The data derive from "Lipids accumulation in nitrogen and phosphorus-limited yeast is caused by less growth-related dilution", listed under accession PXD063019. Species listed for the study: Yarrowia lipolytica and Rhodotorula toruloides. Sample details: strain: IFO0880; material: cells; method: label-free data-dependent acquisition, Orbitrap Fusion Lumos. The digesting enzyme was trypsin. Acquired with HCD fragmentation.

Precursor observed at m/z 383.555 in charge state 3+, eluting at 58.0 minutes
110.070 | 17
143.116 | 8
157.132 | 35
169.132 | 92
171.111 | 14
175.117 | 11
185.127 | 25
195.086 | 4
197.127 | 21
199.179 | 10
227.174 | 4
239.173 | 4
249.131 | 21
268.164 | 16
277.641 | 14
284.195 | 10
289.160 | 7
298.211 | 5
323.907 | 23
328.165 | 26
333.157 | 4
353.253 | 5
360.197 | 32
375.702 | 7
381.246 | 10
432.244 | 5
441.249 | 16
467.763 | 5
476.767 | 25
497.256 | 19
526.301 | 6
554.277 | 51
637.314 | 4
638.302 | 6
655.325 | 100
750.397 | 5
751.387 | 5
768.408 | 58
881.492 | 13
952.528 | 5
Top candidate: PVALLTGHANR (99%)
Mods: none; Molecular formula: C50H85N17O14; Theoretical neutral mass: 1147.6462 Da; Bond coverage: 10 of 10; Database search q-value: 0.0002; Observed mass: 1147.643 Da; Cleavage: one end was not made by the enzyme
Peak labels: {"y6": 655.325, "a2": 169.132, "y7": 768.408, "y5": 554.277, "int AL-CO": 157.132, "y3": 360.197, "y6++": 328.165, "int AL": 185.127, "y9++": 476.767, "b2": 197.127, "y4++": 249.131, "y4": 497.256, "imm(H)": 110.070, "y8++": 441.249, "b3": 268.164, "int VA": 171.111, "y5++": 277.641, "y8": 881.492, "y1": 175.117, "int VAL": 284.195, "int LL-CO": 199.179, "b4": 381.246, "int VA-CO": 143.116, "y7-H2O++": 375.702, "y2": 289.160, "y10++": 526.301, "y6-NH3": 638.302, "y8-H2O++": 432.244, "y9": 952.528, "a4": 353.253, "int ALL": 298.211, "y9-H2O++": 467.763, "y7-NH3": 751.387, "y7-H2O": 750.397, "y6-H2O": 637.314, "int LL": 227.174, "int GH": 195.086}